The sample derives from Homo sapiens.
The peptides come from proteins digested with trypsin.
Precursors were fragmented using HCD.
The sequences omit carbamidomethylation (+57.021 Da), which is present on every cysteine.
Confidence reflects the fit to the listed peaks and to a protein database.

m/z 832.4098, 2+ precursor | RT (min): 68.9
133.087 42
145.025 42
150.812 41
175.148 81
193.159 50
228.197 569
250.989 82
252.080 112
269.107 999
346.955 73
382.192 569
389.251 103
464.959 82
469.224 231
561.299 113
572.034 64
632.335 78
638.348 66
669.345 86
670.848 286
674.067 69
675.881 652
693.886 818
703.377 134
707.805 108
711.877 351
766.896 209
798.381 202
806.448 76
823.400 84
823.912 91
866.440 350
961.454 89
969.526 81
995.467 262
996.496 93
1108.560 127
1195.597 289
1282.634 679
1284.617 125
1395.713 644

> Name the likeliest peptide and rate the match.
MHISSLEYAAGDITR
Reliability: 99%

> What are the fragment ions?
b2 at 269.107, b3 at 382.192, y3 at 389.251, b4 at 469.224, y5 at 561.299, y6 at 632.335, b6 at 669.345, y7 at 703.377, y14++ at 766.896, b7 at 798.381, p-H2O++ at 823.400, p-NH3++ at 823.912, y8 at 866.440, b8 at 961.454, y9 at 995.467, y10 at 1108.560, y11 at 1195.597, y12 at 1282.634, y13 at 1395.713